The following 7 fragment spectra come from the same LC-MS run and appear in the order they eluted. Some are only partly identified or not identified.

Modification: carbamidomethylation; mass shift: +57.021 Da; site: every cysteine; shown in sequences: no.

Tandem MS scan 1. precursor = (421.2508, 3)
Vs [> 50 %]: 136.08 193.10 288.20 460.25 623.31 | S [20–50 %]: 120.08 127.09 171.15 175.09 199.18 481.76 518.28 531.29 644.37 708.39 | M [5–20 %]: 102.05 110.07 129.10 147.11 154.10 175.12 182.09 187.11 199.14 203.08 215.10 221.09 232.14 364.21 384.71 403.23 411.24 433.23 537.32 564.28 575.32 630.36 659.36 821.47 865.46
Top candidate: LLDVLGNPHRK - good, 90%
Fragment matches:
immonium H: 110.07
y(1)-H2O: 129.10
y(1): 147.11
a(2): 199.18
y(7)++: 411.24
y(9)++: 518.28
y(4): 537.32
y(6): 708.39
y(7): 821.47

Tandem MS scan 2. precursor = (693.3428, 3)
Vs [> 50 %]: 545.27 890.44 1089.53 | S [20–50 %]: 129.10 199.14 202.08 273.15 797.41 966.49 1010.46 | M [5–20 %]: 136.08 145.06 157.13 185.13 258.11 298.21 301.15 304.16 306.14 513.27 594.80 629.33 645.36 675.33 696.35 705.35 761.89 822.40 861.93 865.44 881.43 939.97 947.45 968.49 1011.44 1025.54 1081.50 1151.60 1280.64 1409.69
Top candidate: AITEM(ox)VDADTGEVVVEAGKK - tentative, 60%
Fragment matches:
y(1)-H2O: 129.10
a(2): 157.13
b(2): 185.13
y(18)++: 947.45
Probable co-eluting peptide: SGGVGEAIEEGKTGYLVEER (3+), giving b(2) 145.06, b(3) 202.08, b(4) 301.15, y(2) 304.16, y(5) 645.36, y(7) 865.44, y(8) 966.49, y(10) 1151.60, y(11) 1280.64, y(12) 1409.69

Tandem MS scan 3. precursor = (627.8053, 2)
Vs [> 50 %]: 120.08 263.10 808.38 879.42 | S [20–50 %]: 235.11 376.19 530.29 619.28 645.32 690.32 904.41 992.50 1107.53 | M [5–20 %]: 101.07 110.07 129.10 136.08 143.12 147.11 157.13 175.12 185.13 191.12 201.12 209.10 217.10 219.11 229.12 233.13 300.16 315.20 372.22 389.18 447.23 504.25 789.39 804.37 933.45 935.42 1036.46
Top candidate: FDLAYDGTGPAK - firm, 99%
Fragment matches:
immonium F: 120.08
y(1)-H2O: 129.10
immonium Y: 136.08
y(1): 147.11
int. LA-CO: 157.13
int. LA: 185.13
y(2)-NH3: 201.12
int. DL: 229.12
a(2): 235.11
b(2): 263.10
int. DLA: 300.16
y(3): 315.20
y(4): 372.22
b(3): 376.19
b(4): 447.23
y(6): 530.29
y(7): 645.32
y(8): 808.38
y(9): 879.42
y(10): 992.50
y(11): 1107.53
Probable co-eluting peptide: M(ox)IQMQTNLDVADNSGAR (3+), giving y(1) 175.12, b(3) 389.18, y(5) 504.25, y(6) 619.28, y(7) 690.32, y(8) 789.39, y(9) 904.41

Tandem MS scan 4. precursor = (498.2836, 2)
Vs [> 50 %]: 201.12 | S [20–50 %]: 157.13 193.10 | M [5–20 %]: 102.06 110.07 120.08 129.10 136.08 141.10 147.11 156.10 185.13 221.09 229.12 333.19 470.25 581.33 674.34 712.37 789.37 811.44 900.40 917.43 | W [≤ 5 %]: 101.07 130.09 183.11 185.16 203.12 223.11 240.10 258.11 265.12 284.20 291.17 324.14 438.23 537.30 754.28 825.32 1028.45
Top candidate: ALVMSTFVK - firm, 99%
Fragment matches:
immonium F: 120.08
y(1)-H2O: 129.10
y(1)-NH3: 130.09
y(1): 147.11
a(2): 157.13
b(2): 185.13
b(3): 284.20
y(5)++: 291.17
y(5): 581.33
y(6): 712.37
y(7): 811.44

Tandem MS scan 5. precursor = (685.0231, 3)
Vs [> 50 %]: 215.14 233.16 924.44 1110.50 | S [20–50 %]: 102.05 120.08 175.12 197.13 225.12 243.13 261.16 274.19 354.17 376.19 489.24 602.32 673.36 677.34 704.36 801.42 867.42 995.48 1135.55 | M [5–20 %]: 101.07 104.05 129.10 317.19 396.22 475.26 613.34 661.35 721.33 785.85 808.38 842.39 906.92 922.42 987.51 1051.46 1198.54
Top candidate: GPLGAPVTACAASVQAIGDAAR - good, 90%
Fragment matches:
immonium Q: 101.07
y(1): 175.12
y(3): 317.19
b(5): 396.22
b(6)-H2O: 475.26
y(5): 489.24
y(6): 602.32
y(7): 673.36
y(8): 801.42
b(13)-H2O: 1135.55
Probable co-eluting peptide: LFDAGYSLDDVR (2+), giving b(2) 261.16, y(2) 274.19, b(3) 376.19, y(6) 704.36, b(8) 867.42, y(8) 924.44, y(9) 995.48, y(10) 1110.50

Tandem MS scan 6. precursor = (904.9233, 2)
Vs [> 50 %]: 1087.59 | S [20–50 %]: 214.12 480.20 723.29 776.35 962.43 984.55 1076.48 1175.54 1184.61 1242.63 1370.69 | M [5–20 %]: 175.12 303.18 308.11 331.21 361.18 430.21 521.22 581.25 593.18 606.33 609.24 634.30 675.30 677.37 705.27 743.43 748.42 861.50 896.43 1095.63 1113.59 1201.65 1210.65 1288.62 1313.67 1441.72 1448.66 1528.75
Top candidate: VNFCIVNWTNEEGAR - firm, 99%
Fragment matches:
y(1): 175.12
b(2): 214.12
y(3): 303.18
b(4): 521.22
b(5): 634.30
y(6): 675.30
y(7): 776.35
y(8): 962.43
y(9): 1076.48
y(10): 1175.54
y(11): 1288.62
y(12): 1448.66

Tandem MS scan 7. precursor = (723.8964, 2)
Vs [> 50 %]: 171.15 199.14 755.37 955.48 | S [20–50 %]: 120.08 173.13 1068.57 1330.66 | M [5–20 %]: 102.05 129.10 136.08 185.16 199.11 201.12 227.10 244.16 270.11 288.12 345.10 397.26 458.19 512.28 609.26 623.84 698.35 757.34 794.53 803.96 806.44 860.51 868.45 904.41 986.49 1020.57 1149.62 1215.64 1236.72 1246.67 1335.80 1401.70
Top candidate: SIPETLELLEFR - good, 90%
Fragment matches:
immonium E: 102.05
immonium F: 120.08
a(2): 173.13
b(2): 201.12
y(10)++: 623.84
y(6): 806.44
y(8): 1020.57
y(9): 1149.62
y(10): 1246.67
Probable co-eluting peptide: VVLGGDDLADFISLGADDHIK (3+), giving b(2) 199.14, y(3) 397.26, y(4) 512.28, y(6) 698.35, y(7) 755.37, y(8) 868.45, y(9) 955.48, y(10) 1068.57, y(11) 1215.64, y(12) 1330.66, y(13) 1401.70

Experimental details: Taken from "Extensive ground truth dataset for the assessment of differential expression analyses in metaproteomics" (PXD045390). The digestion used trypsin. Instrument: Orbitrap Exploris 480; fragmentation: HCD.